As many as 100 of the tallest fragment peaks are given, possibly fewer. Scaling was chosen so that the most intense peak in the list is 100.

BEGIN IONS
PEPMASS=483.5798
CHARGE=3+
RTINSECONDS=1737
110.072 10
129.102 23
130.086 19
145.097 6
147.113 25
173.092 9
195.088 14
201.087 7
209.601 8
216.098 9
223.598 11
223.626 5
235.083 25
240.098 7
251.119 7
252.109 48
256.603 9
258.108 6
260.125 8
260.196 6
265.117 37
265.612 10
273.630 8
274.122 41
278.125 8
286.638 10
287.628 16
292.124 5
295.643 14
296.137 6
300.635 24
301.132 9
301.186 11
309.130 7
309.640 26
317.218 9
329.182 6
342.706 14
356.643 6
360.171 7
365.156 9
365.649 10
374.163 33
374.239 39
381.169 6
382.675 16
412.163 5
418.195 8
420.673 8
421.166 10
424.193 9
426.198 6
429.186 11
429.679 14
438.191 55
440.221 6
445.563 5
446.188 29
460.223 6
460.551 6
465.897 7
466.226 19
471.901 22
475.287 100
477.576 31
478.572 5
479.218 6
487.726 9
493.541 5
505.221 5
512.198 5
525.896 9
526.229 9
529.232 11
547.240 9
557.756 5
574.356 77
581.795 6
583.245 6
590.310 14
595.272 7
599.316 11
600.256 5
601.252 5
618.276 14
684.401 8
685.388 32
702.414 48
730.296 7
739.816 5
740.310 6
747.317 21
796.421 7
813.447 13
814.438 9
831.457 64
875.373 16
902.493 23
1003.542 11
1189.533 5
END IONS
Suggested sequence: NHGHTAEQVTGGIK, almost certain
Mods: none | Elemental formula: C60H97N21O21 | Calculated monoisotopic mass: 1447.7168 Da | Mass error: +0.5 ppm | Protein: Platelet-activating factor acetylhydrolase IB subunit alpha1 (PAFAH1B3, Q15102) | Species: Homo sapiens | Precursor neutral mass: 1447.718 Da
Identified fragments: imm H 110.072; y1-H2O 129.102; y1-NH3 130.086; int. TA-CO 145.097; y1 147.113; int. TA 173.092; int. HG 195.088; int. AE 201.087; int. TGG 216.098; b4++ 223.598; b2-NH3 235.083; int. EQ-H2O 240.098; b2 252.109; int. EQ 258.108; y2 260.196; b5-H2O++ 265.117; b5-NH3++ 265.612; b5++ 274.122; int. GHT-H2O 278.125; int. GHT 296.137; b6-H2O++ 300.635; b3 309.130; b6++ 309.640; y3 317.218; int. QVT 329.182; y7-H2O++ 342.706; b7-H2O++ 365.156; b7-NH3++ 365.649; b7++ 374.163; y4 374.239; a4 418.195; b8-H2O++ 429.186; b8-NH3++ 429.679; b8++ 438.191; y13+++ 445.563; b4 446.188; y5 475.287; prec-H2O+++ 477.576; b9++ 487.726; b5 547.240; b11-H2O++ 557.756; y6 574.356; y12-H2O++ 590.310; b12++ 595.272; y12++ 599.316; b6-NH3 601.252; b6 618.276; y7-H2O 684.401; y7-NH3 685.388; y7 702.414; b7-NH3 730.296; b7 747.317; y8-H2O 813.447; y8-NH3 814.438; y8 831.457; b8 875.373; y9 902.493; y10 1003.542; b12 1189.533

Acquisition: Organism: Homo sapiens. Fragmentation technique: HCD.